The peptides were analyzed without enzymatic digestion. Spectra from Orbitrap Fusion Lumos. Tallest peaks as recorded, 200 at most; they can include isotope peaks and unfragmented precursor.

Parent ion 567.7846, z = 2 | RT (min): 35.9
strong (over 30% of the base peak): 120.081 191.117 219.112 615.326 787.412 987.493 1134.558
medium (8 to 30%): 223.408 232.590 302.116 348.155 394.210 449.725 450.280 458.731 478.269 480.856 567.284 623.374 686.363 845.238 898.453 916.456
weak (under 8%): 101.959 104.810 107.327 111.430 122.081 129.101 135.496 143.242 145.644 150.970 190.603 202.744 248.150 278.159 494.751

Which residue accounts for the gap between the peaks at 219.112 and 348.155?
Taking the difference yields 129.043, in agreement with glutamate (E), residue mass 129.043.

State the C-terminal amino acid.
Residue: methionine (M).

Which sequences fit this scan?
FAETAHKLAM[Oxidation]
Certainty: 99%

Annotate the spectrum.
120.08 [Imm-F] | 191.12 [a2] | 219.11 [b2] | 348.16 [b3] | 394.21 [y7^2+] | 449.73 [y8-H2O^2+] | 450.28 [int. AHKL] | 458.73 [y8^2+] | 478.27 [y4] | 615.33 [y5] | 686.36 [y6] | 787.41 [y7] | 898.45 [y8-H2O] | 916.46 [y8] | 987.49 [y9] | 1134.56 [parent]

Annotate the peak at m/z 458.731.
m/z 458.731 represents y8^2+, namely the last 8 residues (ETAHKLAM), charge 2+.

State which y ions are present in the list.
y4, y5, y6, y7, y8 and y9.